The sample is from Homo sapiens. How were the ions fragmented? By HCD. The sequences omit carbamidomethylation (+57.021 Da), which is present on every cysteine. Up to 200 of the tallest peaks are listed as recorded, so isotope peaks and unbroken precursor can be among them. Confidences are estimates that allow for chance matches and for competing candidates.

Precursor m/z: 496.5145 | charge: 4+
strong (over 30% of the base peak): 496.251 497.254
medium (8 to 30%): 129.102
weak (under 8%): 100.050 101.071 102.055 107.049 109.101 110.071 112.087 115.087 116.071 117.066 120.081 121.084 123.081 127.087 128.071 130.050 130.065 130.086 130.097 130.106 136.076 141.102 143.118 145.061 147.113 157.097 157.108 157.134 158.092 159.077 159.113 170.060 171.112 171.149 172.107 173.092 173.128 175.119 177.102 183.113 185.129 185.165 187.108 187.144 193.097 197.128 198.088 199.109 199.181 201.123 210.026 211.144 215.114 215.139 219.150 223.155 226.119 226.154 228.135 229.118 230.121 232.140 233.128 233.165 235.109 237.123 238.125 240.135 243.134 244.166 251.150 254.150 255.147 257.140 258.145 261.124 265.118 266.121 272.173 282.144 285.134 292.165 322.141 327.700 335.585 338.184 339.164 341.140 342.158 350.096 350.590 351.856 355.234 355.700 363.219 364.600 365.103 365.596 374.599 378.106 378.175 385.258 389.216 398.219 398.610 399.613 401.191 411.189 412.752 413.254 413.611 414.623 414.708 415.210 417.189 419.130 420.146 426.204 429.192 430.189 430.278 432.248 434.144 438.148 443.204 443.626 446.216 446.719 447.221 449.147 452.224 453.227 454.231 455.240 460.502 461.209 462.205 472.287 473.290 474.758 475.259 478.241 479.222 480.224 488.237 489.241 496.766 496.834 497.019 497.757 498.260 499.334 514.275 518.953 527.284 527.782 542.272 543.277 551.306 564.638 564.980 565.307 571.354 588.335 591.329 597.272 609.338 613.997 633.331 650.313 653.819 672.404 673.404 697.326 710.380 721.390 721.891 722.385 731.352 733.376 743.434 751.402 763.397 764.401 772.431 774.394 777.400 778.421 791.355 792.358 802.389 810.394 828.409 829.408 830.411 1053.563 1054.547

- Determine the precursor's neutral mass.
  1982.029 Da. Working: subtract the proton mass 1.00728 from the m/z, then multiply by 4.

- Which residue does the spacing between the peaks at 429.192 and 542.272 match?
  The match is leucine or isoleucine (L/I): gap 113.080, residue mass 113.084.

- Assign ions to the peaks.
  101.071: imm Q
102.055: imm E
110.071: imm H
117.066: a2
120.081: imm F
121.084: imm F isotope
129.102: y1-H2O
130.086: y1-NH3
136.076: imm Y
145.061: b2
147.113: y1
258.145: y2-H2O
342.158: GFH internal
351.856: y9+++
389.216: PYK internal
398.219: FHL internal
401.191: a4
414.708: y7++
415.210: y7++ isotope
429.192: b4
455.240: GFHL internal
460.502: y15++++
474.758: y16++++
488.237: y4-H2O
489.241: y4-H2O isotope
514.275: b9++
518.953: y13+++
527.284: y9++
527.782: y9++ isotope
542.272: b5
543.277: b5 isotope
564.638: y14+++
591.329: y10++
721.390: y12++
721.891: y12++ isotope
731.352: y6
774.394: a7
802.389: b7
810.394: y7-H2O
828.409: y7
829.408: y7 isotope
830.411: y7 2nd isotope
1053.563: y9

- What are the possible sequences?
  SGFHLPYKPKPPQETEK (confidence 99%)